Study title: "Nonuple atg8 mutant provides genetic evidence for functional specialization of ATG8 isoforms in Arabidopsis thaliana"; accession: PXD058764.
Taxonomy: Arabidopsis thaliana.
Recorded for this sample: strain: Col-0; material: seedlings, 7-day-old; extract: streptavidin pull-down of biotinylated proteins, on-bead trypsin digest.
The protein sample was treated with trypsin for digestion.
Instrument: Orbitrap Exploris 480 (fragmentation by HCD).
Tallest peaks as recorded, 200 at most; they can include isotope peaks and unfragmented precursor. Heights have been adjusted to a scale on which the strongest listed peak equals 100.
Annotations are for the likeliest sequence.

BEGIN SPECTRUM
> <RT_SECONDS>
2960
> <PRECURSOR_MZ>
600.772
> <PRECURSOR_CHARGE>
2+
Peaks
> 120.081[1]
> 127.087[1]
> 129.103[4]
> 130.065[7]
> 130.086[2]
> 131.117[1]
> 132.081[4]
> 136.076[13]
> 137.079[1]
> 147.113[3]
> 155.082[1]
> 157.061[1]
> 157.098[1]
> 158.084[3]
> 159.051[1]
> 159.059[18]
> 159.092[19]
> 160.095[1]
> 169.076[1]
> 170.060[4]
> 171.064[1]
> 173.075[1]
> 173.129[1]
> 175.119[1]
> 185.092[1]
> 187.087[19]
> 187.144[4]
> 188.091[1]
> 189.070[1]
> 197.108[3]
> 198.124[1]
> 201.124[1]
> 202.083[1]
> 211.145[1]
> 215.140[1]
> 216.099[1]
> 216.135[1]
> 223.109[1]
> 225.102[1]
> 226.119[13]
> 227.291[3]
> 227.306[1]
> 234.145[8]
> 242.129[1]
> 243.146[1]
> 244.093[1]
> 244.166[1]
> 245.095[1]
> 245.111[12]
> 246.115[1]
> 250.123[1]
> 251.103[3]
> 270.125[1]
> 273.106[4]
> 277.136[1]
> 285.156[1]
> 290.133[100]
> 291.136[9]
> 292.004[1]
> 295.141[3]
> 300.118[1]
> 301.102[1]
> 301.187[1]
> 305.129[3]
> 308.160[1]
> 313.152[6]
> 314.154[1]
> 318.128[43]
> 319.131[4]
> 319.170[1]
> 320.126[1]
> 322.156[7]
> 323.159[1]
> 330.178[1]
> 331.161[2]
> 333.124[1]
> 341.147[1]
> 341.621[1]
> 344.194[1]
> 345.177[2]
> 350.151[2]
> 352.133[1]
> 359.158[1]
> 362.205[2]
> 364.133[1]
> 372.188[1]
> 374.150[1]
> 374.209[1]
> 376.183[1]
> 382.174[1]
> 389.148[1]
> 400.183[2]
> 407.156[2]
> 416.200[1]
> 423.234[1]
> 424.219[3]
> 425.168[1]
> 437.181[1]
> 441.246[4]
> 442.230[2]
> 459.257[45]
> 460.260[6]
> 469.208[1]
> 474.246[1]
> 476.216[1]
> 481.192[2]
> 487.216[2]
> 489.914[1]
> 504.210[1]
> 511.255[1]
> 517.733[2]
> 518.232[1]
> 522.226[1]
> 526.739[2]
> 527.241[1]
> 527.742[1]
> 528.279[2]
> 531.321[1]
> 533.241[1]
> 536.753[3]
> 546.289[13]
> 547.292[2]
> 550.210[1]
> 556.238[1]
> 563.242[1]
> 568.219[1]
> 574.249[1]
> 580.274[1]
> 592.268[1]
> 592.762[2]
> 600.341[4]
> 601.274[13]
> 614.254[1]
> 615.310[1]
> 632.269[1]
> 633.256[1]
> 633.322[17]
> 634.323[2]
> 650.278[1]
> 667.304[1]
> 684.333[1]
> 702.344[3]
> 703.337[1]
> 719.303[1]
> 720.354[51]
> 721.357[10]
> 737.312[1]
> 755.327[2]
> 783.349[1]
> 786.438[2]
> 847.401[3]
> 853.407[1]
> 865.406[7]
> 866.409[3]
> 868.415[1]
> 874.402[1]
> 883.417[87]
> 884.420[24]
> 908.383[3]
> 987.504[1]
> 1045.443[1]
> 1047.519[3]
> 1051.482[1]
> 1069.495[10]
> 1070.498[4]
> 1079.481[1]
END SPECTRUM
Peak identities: 147.11 y1 +K, 234.15 y2 +S, 362.21 y3 +Q, 459.26 y4 +P, 546.29 y5 +S, 633.32 y6 +S, 720.35 y7 +S, 883.42 y8 +Y, 1069.50 y9 +W, 318.13 b2 +MW, 481.19 b3 +Y, 568.22 b4 +S, 129.10 y1-H2O, 130.09 y1-NH3, 216.14 y2-H2O, 344.19 y3-H2O, 345.18 y3-NH3, 441.25 y4-H2O, 442.23 y4-NH3, 528.28 y5-H2O, 615.31 y6-H2O, 308.16 y6-H2O++, 702.34 y7-H2O, 865.41 y8-H2O, 1051.48 y9-H2O, 526.74 y9-NH3++, 300.12 b2-H2O, 550.21 b4-H2O, 290.13 a2, 157.10 int(SP-CO), 185.09 int(SP), 198.12 int(PQ-CO), 216.10 int(QS), 223.11 int(YS-CO), 226.12 int(PQ), 251.10 int(YS), 295.14 int(SPQ-H2O), 313.15 int(SPQ), 322.16 int(WY-CO), 350.15 int(WY), 359.16 int(SSSP), 400.18 int(SSPQ), 425.17 int(YSSS), 437.18 int(WYS), 136.08 imm Y, 159.09 imm W, 137.08 imm Y M+1, 160.10 imm W M+1, 291.14 a2 M+1, 314.15 int(SPQ) M+1, 319.13 b2 M+1, 323.16 int(WY-CO) M+1, 460.26 y4 M+1, 527.24 y9-NH3++ M+1, 527.74 y9-NH3++ M+2, 547.29 y5 M+1, 634.32 y6 M+1, 721.36 y7 M+1, 866.41 y8-H2O M+1, 884.42 y8 M+1, 1070.50 y9 M+1
Peptide matches:
1. MWYSSSPQSK (confidence 99%)
Modifications: none | Theoretical neutral mass: 1199.5281 Da | Share of listed intensity explained: 74% | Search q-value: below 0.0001 | Measured neutral mass: 1199.529 Da | Order taken from the database: none